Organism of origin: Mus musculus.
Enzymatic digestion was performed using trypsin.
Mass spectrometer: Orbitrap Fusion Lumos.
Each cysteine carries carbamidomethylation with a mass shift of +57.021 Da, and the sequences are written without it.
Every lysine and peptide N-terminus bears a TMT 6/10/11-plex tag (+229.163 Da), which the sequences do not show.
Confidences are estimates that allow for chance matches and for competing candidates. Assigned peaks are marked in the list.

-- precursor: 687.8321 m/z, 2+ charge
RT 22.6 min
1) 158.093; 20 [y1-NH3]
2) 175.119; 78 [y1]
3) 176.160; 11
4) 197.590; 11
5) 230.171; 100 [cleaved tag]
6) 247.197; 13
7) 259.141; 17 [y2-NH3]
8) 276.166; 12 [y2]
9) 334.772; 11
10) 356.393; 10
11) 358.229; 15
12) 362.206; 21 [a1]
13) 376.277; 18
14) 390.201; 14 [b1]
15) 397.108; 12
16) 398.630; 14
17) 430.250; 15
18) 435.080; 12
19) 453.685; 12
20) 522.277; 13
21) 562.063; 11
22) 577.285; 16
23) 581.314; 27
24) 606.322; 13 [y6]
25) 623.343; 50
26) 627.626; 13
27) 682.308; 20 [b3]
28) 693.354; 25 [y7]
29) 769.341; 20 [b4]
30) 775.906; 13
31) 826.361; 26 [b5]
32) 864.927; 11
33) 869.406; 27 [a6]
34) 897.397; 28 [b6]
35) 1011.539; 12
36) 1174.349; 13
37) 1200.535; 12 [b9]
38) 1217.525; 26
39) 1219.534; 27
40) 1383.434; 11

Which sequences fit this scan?
CYESGATTTR
Estimated confidence: very high, 99%

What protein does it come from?
E3 ubiquitin-protein ligase KCMF1 (Kcmf1, Q80UY2), residues 36 to 45.